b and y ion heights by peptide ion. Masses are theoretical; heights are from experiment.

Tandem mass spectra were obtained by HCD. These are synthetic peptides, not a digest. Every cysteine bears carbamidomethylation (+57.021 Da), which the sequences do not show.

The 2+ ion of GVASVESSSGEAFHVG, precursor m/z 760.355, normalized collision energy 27
<pre>
157.097  32 = b2
175.108  2 = y2
228.134  26 = b3
312.167  29 = y3
315.166  30 = b4
414.235  9 = b5
459.235  12 = y4
489.220  1 = y10 2+
530.272  19 = y5
543.277  6 = b6
553.741  3 = y11 2+
603.275  3 = y12 2+
630.309  5 = b7
646.791  4 = y13 2+
659.315  6 = y6
673.305  4 = b14 2+
682.310  5 = y14 2+
716.336  23 = y7
717.341  7 = b8
722.839  3 = b15 2+
731.844  9 = y15 2+
803.368  29 = y8
804.373  6 = b9
890.400  35 = y9
977.432  73 = y10
1106.475  100 = y11
1205.543  25 = y12
1292.575  21 = y13
1345.602  3 = b14
1363.612  9 = y14
</pre>

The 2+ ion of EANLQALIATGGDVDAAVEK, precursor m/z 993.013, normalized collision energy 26
<pre>
315.130  29 = b3
627.310  14 = b6
740.394  29 = b7
853.478  14 = b8
903.442  29 = y9
960.463  43 = y10
1061.511  43 = y11
1132.548  100 = y12
1245.632  57 = y13
1358.716  29 = y14
1429.753  29 = y15
</pre>

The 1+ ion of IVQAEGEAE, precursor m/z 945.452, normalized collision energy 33
<pre>
148.060  3 = y1
213.160  33 = b2
219.098  17 = y2
341.218  100 = b3
405.162  7 = y4
412.255  39 = b4
534.204  7 = y5
541.298  14 = b5
598.320  11 = b6
605.241  13 = y6
727.362  8 = b7
733.300  7 = y7
798.399  5 = b8
</pre>

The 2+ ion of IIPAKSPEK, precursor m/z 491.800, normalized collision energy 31
<pre>
147.113  11 = y1
227.175  13 = b2
373.208  7 = y3
378.716  100 = y7 2+
435.258  4 = y8 2+
460.240  5 = y4
588.335  6 = y5
659.372  5 = y6
756.425  56 = y7
</pre>

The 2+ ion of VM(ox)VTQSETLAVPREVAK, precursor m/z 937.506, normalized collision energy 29
<pre>
147.113  6 = y1
218.150  8 = y2
247.111  47 = b2
346.180  25 = b3
447.227  11 = b4
699.415  100 = y6
764.920  14 = y14 2+
798.483  31 = y7
814.454  19 = y15 2+
869.520  25 = y8
887.972  8 = y16 2+
982.604  14 = y9
1083.652  19 = y10
1212.695  17 = y11
1299.727  44 = y12
1427.785  17 = y13
1428.752  11 = b13
1528.833  33 = y14
1627.901  14 = y15
</pre>

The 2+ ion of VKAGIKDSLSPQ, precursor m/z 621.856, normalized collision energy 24
<pre>
147.076  4 = y1
228.171  15 = b2
244.129  100 = y2
299.208  3 = b3
331.161  13 = y3
469.313  3 = b5
500.295  1 = b10 2+
531.277  2 = y5
548.822  10 = b11 2+
572.322  10 = y11 2+
597.408  2 = b6
712.435  2 = b7
774.399  4 = y7
912.551  8 = b9
944.505  5 = y9
999.583  47 = b10
1015.542  21 = y10
</pre>

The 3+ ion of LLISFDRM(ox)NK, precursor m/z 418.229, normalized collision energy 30
<pre>
147.113  12 = y1
227.175  39 = b2
282.650  4 = y4 2+
413.697  17 = y6 2+
457.213  93 = y7 2+
513.755  100 = y8 2+
564.292  12 = y4
570.298  26 = y9 2+
679.319  14 = y5
826.388  18 = y6
913.420  49 = y7
</pre>

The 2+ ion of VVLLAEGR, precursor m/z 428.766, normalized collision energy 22
<pre>
199.144  53 = b2
232.140  4 = y2
312.228  19 = b3
329.698  14 = y6 2+
361.183  6 = y3
379.232  2 = y7 2+
425.312  3 = b4
432.220  38 = y4
545.304  37 = y5
658.388  100 = y6
757.457  5 = y7
</pre>

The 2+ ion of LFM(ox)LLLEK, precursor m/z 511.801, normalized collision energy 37
<pre>
147.113  58 = y1
261.160  40 = b2
276.155  64 = y2
389.239  100 = y3
408.195  71 = b3
455.259  12 = y7 2+
502.324  66 = y4
521.279  29 = b4
615.408  94 = y5
634.363  13 = b5
762.443  93 = y6
909.511  32 = y7
</pre>

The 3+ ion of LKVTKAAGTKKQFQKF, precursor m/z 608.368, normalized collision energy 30
<pre>
166.086  5 = y1
242.186  27 = b2
294.181  14 = y2
341.255  10 = b3
569.308  3 = y4
627.354  11 = y11 2+
691.401  9 = y12 2+
697.367  4 = y5
741.925  27 = y13 2+
765.462  14 = b14 2+
791.459  100 = y14 2+
825.462  7 = y6
855.507  7 = y15 2+
</pre>

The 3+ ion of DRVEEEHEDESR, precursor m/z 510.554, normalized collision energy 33
<pre>
175.119  9 = y1
262.151  37 = y2
272.135  5 = b2
371.204  2 = b3
386.665  59 = y6 2+
391.194  30 = y3
448.199  55 = b7 2+
451.186  19 = y7 2+
500.246  20 = b4
506.221  67 = y4
512.720  28 = b8 2+
515.707  5 = y8 2+
570.234  26 = b9 2+
580.229  6 = y9 2+
629.289  44 = b5
629.763  10 = y10 2+
634.755  17 = b10 2+
635.263  100 = y5
678.271  4 = b11 2+
758.332  86 = b6
772.322  13 = y6
895.390  4 = b7
901.365  1 = y7
1030.407  1 = y8
</pre>

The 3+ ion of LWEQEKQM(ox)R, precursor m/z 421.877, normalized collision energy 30
<pre>
175.119  17 = y1
289.658  7 = y4 2+
300.171  16 = b2
322.154  11 = y2
354.179  4 = y5 2+
418.208  13 = y6 2+
429.213  2 = b3
450.213  27 = y3
482.729  70 = y7 2+
575.769  100 = y8 2+
578.308  23 = y4
707.350  31 = y5
835.409  27 = y6
964.452  11 = y7
</pre>

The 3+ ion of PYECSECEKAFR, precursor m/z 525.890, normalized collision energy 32
<pre>
175.119  18 = y1
261.123  31 = b2
261.163  2 = y4 2+
322.187  18 = y2
390.166  11 = b3
393.224  39 = y3
405.700  15 = y6 2+
470.221  7 = y7 2+
513.737  24 = y8 2+
521.319  32 = y4
550.197  4 = b4
593.753  80 = y9 2+
637.229  4 = b5
650.362  23 = y5
658.274  84 = y10 2+
739.806  100 = y11 2+
766.271  4 = b6
810.393  37 = y6
926.302  2 = b7
939.435  19 = y7
1026.467  45 = y8
1186.498  25 = y9
1315.541  3 = y10
</pre>

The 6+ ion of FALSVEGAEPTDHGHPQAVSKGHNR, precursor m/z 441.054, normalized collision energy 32
<pre>
175.119  29 = y1
213.614  9 = y3 2+
219.113  66 = b2
242.125  13 = y4 2+
289.162  12 = y2
306.172  7 = y5 2+
332.197  23 = b3
349.688  11 = y6 2+
365.200  76 = y10 3+
419.229  39 = b4
426.221  19 = y3
434.741  26 = y8 2+
475.580  28 = y13 3+
483.242  69 = y4
498.770  14 = y9 2+
513.922  25 = y14 3+
547.297  100 = y10 2+
547.605  34 = y15 3+
579.956  99 = y16 3+
611.337  26 = y5
615.826  9 = y11 2+
644.337  19 = y12 2+
698.369  64 = y6
712.866  26 = y13 2+
770.380  14 = y14 2+
797.438  26 = y7
820.904  14 = y15 2+
868.475  29 = y8
996.533  8 = y9
1093.586  21 = y10
</pre>